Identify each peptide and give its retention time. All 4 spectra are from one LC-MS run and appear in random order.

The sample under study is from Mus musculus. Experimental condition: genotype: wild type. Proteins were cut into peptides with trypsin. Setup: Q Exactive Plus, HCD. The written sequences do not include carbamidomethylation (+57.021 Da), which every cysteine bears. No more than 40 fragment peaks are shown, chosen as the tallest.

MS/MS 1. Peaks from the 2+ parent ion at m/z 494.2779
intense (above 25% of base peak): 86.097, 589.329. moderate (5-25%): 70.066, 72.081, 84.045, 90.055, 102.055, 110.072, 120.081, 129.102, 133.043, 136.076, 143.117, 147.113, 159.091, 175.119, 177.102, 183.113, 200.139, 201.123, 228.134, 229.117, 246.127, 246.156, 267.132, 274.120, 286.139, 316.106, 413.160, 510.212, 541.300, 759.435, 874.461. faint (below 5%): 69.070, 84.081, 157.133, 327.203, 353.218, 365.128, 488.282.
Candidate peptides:
* IDGITIQ[Deamidated]AR (0.98)
Peak annotations:
86.097 → imm L/I
175.119 → y1
201.123 → a2
229.117 → b2
246.156 → y2
286.139 → b3
488.282 → y4
589.329 → y5
759.435 → y7
874.461 → y8
RT: 72.5 min

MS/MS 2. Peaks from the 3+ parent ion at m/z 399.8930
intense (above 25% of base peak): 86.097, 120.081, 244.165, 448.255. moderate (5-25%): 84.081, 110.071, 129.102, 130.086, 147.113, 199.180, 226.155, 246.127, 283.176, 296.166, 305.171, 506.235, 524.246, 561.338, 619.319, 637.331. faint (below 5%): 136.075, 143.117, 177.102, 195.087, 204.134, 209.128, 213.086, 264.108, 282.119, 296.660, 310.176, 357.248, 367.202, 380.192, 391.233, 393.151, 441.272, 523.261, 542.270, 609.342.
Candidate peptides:
* LQ[Deamidated]HGSILGFPK (0.95)
Peak annotations:
84.081 → imm K-NH3
86.097 → imm L/I
110.071 → imm H
120.081 → imm F
129.102 → y1-H2O
130.086 → y1-NH3
147.113 → y1
195.087 → int HG
226.155 → y2-H2O
244.165 → y2
264.108 → int HGS-H2O
282.119 → int HGS
380.192 → b3
391.233 → y3
448.255 → y4
506.235 → b5-H2O
524.246 → b5
561.338 → y5
619.319 → b6-H2O
637.331 → b6
RT: 85.1 min

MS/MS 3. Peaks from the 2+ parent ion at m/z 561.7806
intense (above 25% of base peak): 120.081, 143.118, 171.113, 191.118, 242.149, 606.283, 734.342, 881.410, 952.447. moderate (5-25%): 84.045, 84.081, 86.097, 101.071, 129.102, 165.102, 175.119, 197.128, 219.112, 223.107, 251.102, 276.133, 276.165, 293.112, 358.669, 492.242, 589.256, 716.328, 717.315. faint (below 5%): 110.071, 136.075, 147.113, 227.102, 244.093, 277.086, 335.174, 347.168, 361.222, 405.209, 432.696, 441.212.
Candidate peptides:
* AVAFQNSQ[Deamidated]TR (0.99)
Peak annotations:
84.045 → imm Q-NH3
101.071 → imm Q
120.081 → imm F
143.118 → a2
171.113 → b2
175.119 → y1
191.118 → int AF-CO
219.112 → int AF
242.149 → b3
276.133 → int FQ
276.165 → y2
347.168 → int AFQ
358.669 → y6-H2O(2+)
405.209 → y3
432.696 → y7-NH3(2+)
441.212 → y7(2+)
492.242 → y4
589.256 → y5-NH3
606.283 → y5
716.328 → y6-H2O
717.315 → y6-NH3
734.342 → y6
881.410 → y7
952.447 → y8
RT: 40.4 min

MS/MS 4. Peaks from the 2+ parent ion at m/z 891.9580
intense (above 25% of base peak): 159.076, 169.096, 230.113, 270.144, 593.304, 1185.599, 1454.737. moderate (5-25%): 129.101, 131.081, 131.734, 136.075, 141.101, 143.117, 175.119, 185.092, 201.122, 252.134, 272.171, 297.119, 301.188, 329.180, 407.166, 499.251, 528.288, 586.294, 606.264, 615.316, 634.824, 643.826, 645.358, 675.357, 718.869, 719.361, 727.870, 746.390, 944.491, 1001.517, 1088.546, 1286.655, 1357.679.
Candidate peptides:
* SAAVPATPSGPTAFQQPR (0.99)
Peak annotations:
131.081 → a2
141.101 → int PA-CO
159.076 → b2
169.096 → int PA
175.119 → y1
185.092 → int PS
230.113 → b3
252.134 → int PAT-H2O
270.144 → int PAT
272.171 → y2
301.188 → a4
329.180 → b4
528.288 → y4
593.304 → y11(2+)
634.824 → y12-H2O(2+)
643.826 → y12(2+)
675.357 → y5
718.869 → y14-H2O(2+)
719.361 → y14-NH3(2+)
727.870 → y14(2+)
746.390 → y6
944.491 → y8
1001.517 → y9
1088.546 → y10
1185.599 → y11
1286.655 → y12
1357.679 → y13
1454.737 → y14
RT: 75.7 min